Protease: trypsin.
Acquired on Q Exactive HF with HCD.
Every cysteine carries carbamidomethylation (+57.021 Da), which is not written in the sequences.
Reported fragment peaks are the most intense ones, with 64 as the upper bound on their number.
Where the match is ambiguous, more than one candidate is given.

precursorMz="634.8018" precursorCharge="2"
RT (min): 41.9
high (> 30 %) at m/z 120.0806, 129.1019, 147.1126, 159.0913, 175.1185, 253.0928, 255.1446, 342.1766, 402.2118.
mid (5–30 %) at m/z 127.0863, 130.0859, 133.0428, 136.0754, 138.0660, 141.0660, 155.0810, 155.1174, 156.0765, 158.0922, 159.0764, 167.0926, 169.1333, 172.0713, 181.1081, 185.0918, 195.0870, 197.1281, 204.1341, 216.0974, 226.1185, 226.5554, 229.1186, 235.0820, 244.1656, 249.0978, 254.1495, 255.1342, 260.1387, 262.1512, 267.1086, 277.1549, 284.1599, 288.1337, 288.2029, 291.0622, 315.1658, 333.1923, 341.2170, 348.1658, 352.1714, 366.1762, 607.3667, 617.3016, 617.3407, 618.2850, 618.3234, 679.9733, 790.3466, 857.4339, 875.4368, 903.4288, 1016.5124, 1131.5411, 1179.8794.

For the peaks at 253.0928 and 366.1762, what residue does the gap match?
Between the peaks lies a gap of 113.0834, matching leucine or isoleucine (L/I), for which the residue mass is 113.0841.

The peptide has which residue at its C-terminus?
Arginine, i.e. R.

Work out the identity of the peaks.
y1: 175.1185
y6: 790.3466
y7: 903.4288
y8: 1016.5124
y9: 1131.5411
b2: 253.0928
b3: 366.1762
y1-NH3: 158.0922
y3-NH3: 352.1714
b2-H2O: 235.0820
b3-H2O: 348.1658
immonium Y: 136.0754

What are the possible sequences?
HDLIEEYHGR (0.99)

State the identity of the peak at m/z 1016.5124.
For m/z 1016.5124, the assignment is y8: the last 8 residues (LIEEYHGR), charge 1+.

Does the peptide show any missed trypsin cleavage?
Zero missed sites.